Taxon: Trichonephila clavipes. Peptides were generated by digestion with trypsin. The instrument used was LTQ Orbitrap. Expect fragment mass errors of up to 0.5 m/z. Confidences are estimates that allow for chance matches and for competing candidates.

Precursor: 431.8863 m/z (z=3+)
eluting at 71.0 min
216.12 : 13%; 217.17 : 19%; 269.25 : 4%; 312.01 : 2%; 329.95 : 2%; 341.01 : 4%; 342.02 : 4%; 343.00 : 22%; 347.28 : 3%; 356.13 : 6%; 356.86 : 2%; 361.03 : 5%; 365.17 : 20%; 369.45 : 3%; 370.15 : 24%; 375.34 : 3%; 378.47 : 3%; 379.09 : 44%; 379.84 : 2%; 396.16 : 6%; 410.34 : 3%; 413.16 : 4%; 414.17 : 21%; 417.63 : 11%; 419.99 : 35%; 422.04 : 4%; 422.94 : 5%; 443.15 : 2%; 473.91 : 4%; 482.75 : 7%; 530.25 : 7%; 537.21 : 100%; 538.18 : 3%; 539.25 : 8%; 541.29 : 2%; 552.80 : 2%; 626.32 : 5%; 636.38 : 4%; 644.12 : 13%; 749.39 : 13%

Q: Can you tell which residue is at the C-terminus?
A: K, lysine.

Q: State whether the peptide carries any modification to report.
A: Yes, modified as follows: oxidation on M10.

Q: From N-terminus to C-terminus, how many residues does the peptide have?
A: Residue count: 11.

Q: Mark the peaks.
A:
537.21	y4
482.75	y8^2+
217.17	b2 +DT
329.95	b3 +L
443.15	b4 +I
644.12	b6 +NS
379.09	b7^2+ +I
312.01	b3-H2O
370.15	b7-H2O^2+
417.63	y7-NH3^2+ or y7-H2O^2+
538.18	y4 isotope

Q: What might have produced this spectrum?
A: DTLINSINEM(+15.99)K (confident, 99%)

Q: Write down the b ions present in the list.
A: b2, b3, b4, b6 and b7.

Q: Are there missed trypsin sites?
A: None were missed.